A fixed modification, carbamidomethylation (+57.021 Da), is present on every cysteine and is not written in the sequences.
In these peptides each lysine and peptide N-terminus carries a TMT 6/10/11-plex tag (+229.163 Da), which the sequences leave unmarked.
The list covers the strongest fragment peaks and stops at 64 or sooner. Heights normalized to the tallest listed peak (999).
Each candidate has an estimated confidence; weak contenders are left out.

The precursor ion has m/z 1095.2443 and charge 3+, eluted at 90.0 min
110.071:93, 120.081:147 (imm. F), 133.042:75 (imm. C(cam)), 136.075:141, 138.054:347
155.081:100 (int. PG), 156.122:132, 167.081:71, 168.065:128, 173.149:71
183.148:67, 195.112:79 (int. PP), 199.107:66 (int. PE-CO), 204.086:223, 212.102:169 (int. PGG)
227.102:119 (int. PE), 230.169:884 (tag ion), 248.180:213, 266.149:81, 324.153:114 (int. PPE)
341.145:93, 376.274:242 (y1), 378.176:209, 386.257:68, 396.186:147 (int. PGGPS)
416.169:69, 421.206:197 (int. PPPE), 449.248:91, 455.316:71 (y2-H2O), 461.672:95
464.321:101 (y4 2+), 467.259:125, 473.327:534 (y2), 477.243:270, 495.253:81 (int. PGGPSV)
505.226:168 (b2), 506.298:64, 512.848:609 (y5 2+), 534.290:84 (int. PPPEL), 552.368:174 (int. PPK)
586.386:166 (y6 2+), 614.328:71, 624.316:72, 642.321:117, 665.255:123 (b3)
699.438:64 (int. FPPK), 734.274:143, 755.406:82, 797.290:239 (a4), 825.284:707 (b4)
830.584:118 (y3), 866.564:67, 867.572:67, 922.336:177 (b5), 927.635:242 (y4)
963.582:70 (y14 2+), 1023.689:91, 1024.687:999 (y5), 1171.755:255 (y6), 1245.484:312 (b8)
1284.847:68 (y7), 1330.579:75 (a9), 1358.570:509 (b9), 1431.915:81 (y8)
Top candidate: CDCCPPPELPGGPSVFIFPPKPK
Confidence in the match: 0.99
Modified residues: only the fixed ones | Chemical formula: C142[13C]12H238N31[15N]3O38S3 | Monoisotopic mass: 3282.7212 Da | Protein match: Ig-like domain-containing protein (A0A3Q1M3L6) | Location: 132-154 | Protein's organism: Bos taurus | Measured neutral mass: 3282.711 Da

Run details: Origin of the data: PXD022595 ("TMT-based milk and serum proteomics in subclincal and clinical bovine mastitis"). organism=Bos taurus. BCA protein assay; 35 µg protein reduced (DTT), alkylated (IAA), acetone-precipitated, trypsin-digested; TMT sixplex labelling with pooled internal standard; DDA LC-MS/MS on Q Exactive. Protein cleavage by trypsin. Measurements were performed with Q Exactive as the instrument.